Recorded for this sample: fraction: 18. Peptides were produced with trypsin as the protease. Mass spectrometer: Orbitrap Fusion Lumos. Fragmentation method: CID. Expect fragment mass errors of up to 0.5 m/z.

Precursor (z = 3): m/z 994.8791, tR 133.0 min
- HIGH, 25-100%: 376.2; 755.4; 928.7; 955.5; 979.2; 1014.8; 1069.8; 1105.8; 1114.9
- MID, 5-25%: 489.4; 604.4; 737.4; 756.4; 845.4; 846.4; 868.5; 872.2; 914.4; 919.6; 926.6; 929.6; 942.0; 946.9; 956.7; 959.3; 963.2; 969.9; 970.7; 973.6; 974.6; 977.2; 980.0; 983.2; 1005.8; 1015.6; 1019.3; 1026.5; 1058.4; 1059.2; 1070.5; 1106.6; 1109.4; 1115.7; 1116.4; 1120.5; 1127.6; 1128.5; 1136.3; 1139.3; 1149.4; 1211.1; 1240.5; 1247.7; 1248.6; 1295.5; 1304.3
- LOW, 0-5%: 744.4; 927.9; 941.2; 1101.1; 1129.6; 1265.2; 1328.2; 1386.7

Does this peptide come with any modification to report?
Yes - a TMT 6/10/11-plex tag on the N-terminus, a TMT 6/10/11-plex tag on K13, trioxidation on C19 and a TMT 6/10/11-plex tag on K22.

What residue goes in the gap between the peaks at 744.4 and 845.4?
The gap comes to 101.0. The residue that fits is threonine (T), residue mass 101.0.

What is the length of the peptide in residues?
22 amino acid residues.

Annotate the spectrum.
{"y1 +K(tmt)": 376.2, "y2 +L": 489.4, "y3 +D": 604.4, "y4 +C(triox)": 755.4, "y5 +L": 868.5, "y6 +S": 955.5, "y7 +A": 1026.5, "y8 +T": 1127.6, "y16^2": 1069.8, "y21^2": 1328.2, "b5": 744.4, "b6 +T": 845.4, "b13^2": 872.2, "b14^2 +I": 928.7, "b15^2 +T": 979.2, "b16^2 +A": 1014.8, "b17^2 +S": 1058.4, "b18^2 +L": 1114.9, "b20^2 +C(triox)D": 1247.7, "b21^2 +L": 1304.3, "y4-H2O": 737.4, "b14-H2O^2": 919.6, "b15-H2O^2": 969.9, "b16-H2O^2": 1005.8, "b18-H2O^2": 1105.8, "y4 M+1": 756.4, "b6 M+1": 846.4, "y6 M+1": 956.7, "y8 M+1": 1128.5}

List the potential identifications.
* (tmt)-VTQDATPGSALDK(tmt)ITASLC(triox)DLK(tmt), highly likely

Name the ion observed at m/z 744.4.
The m/z 744.4 peak is b5, meaning the first 5 residues (VTQDA), charge 1+.

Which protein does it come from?
Hydroxymethylglutaryl-CoA synthase, cytoplasmic (HMGCS1, Q01581), residues 388 to 409.

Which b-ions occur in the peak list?
b5, b6, b13, b14, b15, b16, b17, b18, b20 and b21.